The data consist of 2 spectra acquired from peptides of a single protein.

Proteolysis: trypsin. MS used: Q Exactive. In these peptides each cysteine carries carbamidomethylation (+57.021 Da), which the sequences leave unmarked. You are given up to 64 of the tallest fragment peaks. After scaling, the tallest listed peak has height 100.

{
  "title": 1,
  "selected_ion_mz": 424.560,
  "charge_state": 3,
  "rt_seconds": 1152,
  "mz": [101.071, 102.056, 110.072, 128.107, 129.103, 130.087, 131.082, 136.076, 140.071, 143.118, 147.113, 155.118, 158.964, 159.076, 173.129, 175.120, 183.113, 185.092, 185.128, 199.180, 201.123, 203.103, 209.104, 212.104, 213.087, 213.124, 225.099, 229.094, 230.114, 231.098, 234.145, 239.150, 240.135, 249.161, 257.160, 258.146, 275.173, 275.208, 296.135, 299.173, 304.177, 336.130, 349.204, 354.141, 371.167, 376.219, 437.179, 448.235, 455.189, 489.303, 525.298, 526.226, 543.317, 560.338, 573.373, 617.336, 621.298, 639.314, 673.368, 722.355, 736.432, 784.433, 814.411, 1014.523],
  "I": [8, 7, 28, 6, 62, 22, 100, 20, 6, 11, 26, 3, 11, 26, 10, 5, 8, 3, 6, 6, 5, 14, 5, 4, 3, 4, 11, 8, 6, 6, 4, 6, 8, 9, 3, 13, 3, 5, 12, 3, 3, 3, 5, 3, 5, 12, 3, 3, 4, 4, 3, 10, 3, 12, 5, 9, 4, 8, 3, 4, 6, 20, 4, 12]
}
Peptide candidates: {"SAVTESHAITQK": "firm"}
Explained peaks:
a2: 131.082
y1-H2O: 129.103
immonium H: 110.072
b2: 159.076
y1: 147.113
y1-NH3: 130.087
y7: 784.433
int. TE-CO: 203.103
b3: 258.146
y9: 1014.523
int. SHA: 296.135
y3: 376.219
y5: 560.338
int. SH: 225.099
int. VT-CO: 173.129
int. VT-H2O: 183.113
immonium Q: 101.071
b3-H2O: 240.135
immonium E: 102.056
int. TE: 231.098
int. TQ: 230.114
int. AI: 185.128
int. VT: 201.123
y6^2: 349.204
int. HA: 209.104
int. TESH: 455.189
y4: 489.303
int. TQ-H2O: 212.104
y2: 275.173
int. ESH-H2O: 336.130
int. TE-H2O: 213.087
y2-H2O: 257.160
int. ESH: 354.141
y5-NH3: 543.317
y8-H2O^2: 448.235

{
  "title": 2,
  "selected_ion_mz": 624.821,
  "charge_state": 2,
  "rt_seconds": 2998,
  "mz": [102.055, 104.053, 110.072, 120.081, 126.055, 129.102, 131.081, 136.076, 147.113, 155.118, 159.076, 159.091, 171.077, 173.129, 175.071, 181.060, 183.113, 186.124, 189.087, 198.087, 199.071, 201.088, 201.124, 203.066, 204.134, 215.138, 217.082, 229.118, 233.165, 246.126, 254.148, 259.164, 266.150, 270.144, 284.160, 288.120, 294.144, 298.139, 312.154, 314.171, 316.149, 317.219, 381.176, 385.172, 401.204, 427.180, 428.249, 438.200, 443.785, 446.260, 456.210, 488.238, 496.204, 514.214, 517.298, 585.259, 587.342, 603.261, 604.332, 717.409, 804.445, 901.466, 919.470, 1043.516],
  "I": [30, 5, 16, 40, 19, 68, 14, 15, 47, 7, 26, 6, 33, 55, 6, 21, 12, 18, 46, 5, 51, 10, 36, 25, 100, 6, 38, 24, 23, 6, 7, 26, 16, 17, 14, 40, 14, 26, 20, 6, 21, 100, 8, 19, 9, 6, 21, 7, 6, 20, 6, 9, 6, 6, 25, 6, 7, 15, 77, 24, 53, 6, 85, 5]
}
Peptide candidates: {"ESIDSLSAELGK": "firm"}
Explained peaks:
y3: 317.219
y2: 204.134
y9: 919.470
y6: 604.332
y1-H2O: 129.102
int. SI-CO: 173.129
y8: 804.445
b2-H2O: 199.071
y1: 147.113
a2: 189.087
int. SAE: 288.120
b2: 217.082
int. SI: 201.124
a1: 102.055
int. SID-H2O: 298.139
int. SA: 159.076
y5: 517.298
int. DS: 203.066
int. ID: 229.118
y7: 717.409
y4-H2O: 428.249
int. SID: 316.149
b3-H2O: 312.154
y4: 446.260
y2-H2O: 186.124
int. SA-CO: 131.081
int. SI-H2O: 183.113
int. AE: 201.088
int. LSAE: 401.204
int. DS-CO: 175.071
b4-H2O: 427.180
b5-H2O: 514.214
y9-H2O: 901.466
int. AEL: 314.171

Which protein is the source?
Methyl-accepting chemotaxis protein signaling domain protein (TPHV1_310010, A0A0B7H0D0, Treponema phagedenis).

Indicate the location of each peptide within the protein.
SAVTESHAITQK (484-495), ESIDSLSAELGK (687-698).

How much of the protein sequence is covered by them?
Coverage 3% (24/701 residues).